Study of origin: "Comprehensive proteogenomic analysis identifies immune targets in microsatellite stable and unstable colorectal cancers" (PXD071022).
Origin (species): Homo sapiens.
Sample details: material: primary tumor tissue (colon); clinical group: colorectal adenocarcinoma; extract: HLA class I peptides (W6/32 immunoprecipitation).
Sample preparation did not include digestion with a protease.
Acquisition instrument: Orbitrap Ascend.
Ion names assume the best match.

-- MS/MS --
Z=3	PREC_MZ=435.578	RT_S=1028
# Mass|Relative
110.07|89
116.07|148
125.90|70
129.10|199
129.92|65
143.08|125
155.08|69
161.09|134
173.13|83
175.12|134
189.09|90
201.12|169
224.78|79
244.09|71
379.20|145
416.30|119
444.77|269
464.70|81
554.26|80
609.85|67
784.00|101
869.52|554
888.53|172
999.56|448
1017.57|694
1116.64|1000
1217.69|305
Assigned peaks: 175.12 y1 +R, 416.30 y3 +KL, 888.53 y7, 444.77 y7++, 1017.57 y8 +E, 1116.64 y9 +V, 1217.69 y10 +T, 189.09 b2 +ST, 999.56 y8-H2O, 161.09 a2, 173.13 internal-TV-CO, 201.12 internal-TV
Match: STVESEKQKLR (0.99)
Elemental formula: C54H97N17O20
Calculated monoisotopic mass: 1303.7096 Da
Backbone bonds with an ion: 6 of 10
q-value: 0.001
Protein match: Kinesin light chain 4 (KLC4, Q9NSK0)
Position in protein: 96-106
Taxon: Homo sapiens